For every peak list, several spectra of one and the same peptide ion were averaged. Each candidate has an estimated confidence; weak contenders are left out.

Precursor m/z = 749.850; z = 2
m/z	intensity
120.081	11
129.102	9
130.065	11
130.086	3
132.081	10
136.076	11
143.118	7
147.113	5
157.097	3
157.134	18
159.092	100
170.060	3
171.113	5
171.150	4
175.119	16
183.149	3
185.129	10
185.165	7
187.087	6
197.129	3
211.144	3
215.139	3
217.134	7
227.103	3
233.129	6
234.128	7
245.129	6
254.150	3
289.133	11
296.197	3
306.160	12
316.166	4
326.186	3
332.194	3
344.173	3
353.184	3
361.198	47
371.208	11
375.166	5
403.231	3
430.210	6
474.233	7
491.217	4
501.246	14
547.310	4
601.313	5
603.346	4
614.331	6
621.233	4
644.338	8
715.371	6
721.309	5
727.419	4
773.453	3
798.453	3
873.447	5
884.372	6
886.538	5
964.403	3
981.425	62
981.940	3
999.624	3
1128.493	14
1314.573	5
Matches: {"AIWFPYNMDWR": 0.99}
Modified residues: none
Molecular formula: C73H95N17O16S
Monoisotopic mass: 1497.6863 Da
Bond coverage: 7 of 10
Fragment matches: imm(W) (159.092) | y7 (981.425) | y2 (361.198) | a2 (157.134) | y1 (175.119) | y8 (1128.493) | imm(F) (120.081) | imm(Y) (136.076) | b3 (371.208) | b2 (185.129) | FP-28 internal (217.134) | y6 (884.372) | FP internal (245.129) | y5 (721.309) | y9 (1314.573) | PYN internal (375.166) | PYNMD internal (621.233) | y7(2+) (491.217) | y7-17 (964.403) | y2-17 (344.173)

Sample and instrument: Sample origin: Escherichia coli. Spectra were acquired by HCD fragmentation.